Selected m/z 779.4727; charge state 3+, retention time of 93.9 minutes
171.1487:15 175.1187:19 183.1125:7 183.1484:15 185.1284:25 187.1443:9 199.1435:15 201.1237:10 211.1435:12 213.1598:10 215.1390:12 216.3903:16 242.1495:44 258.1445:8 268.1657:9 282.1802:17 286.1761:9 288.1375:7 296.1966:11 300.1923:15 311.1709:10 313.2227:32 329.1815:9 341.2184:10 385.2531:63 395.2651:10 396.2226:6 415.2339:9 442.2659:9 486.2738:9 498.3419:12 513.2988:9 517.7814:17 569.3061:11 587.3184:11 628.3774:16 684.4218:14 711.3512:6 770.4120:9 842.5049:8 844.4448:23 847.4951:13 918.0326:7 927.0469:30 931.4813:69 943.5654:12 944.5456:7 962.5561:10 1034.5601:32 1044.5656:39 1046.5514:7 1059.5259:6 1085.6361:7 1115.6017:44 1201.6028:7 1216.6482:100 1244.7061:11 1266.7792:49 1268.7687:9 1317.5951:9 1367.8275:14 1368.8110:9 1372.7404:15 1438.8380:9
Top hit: VVTIAPGLFATPLLTTLPEKVR
Conf.: 99%
Other candidates: none found
Mods: none
Molecular formula: C110H186N26O29
Bonds covered: 10 of 21
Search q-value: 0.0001
From protein: 3-hydroxyacyl-CoA dehydrogenase type-2 (Hsd17b10, O08756)
Neutral mass: 2335.396 Da
Order not fixed by the main ion series: P6-A10, P12-L14, T16-L17, P18-V21
Annotated peaks:
171.1487 15 a2
175.1187 19 y1
183.1125 7 unassigned
183.1484 15 unassigned
185.1284 25 unassigned
187.1443 9 unassigned
199.1435 15 b2
201.1237 10 unassigned
211.1435 12 unassigned
213.1598 10 unassigned
215.1390 12 unassigned
216.3903 16 unassigned
242.1495 44 unassigned
258.1445 8 unassigned
268.1657 9 internal-PGL
282.1802 17 b3-H2O
286.1761 9 internal-TIA
288.1375 7 unassigned
296.1966 11 unassigned
300.1923 15 b3
311.1709 10 unassigned
313.2227 32 unassigned
329.1815 9 unassigned
341.2184 10 unassigned
385.2531 63 y3-NH3
395.2651 10 b4-H2O
396.2226 6 unassigned
415.2339 9 internal-PGLF
442.2659 9 unassigned
486.2738 9 internal-PGLFA
498.3419 12 unassigned
513.2988 9 unassigned
517.7814 17 unassigned
569.3061 11 unassigned
587.3184 11 internal-PGLFAT
628.3774 16 y5
684.4218 14 y12^2
711.3512 6 unassigned
770.4120 9 unassigned
842.5049 8 y7
844.4448 23 unassigned
847.4951 13 unassigned
918.0326 7 y17-H2O^2
927.0469 30 y17^2
931.4813 69 unassigned
943.5654 12 y8
944.5456 7 unassigned
962.5561 10 y18^2
1034.5601 32 unassigned
1044.5656 39 unassigned
1046.5514 7 unassigned
1059.5259 6 unassigned
1085.6361 7 unassigned
1115.6017 44 unassigned
1201.6028 7 unassigned
1216.6482 100 unassigned
1244.7061 11 unassigned
1266.7792 49 y11
1268.7687 9 unassigned
1317.5951 9 unassigned
1367.8275 14 y12
1368.8110 9 unassigned
1372.7404 15 unassigned
1438.8380 9 unassigned
Probable second peptide in the scan: LAGVTALSC(+57.02)WLPLR/2 at m/z 778.93, with b2 185.1284, b3 242.1495, b4 341.2184, b5 442.2659, y4 498.3419, b6 513.2988, y6 844.4448, y7 931.4813, y8 1044.5656, b10 1059.5259, y9 1115.6017, y10 1216.6482, y12 1372.7404

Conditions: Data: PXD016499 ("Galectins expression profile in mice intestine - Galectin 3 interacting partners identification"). The sample analysed here came from Mus musculus. The study asks whether glycolipid- and galectin-driven (GL-Lect) endocytosis operates in mouse intestinal enterocytes. Galectins in jejunum enterocyte lysates were enriched with lactose beads and identified by MS. His-tagged galectin-3 bound to jejunum (versus PBS alone) was pulled down with Ni-NTA to identify its binding partners. Experimental condition: strain: C57BL/6; material: jejunum enterocytes. The proteins had been digested by trypsin. Note that fragmentation was by HCD.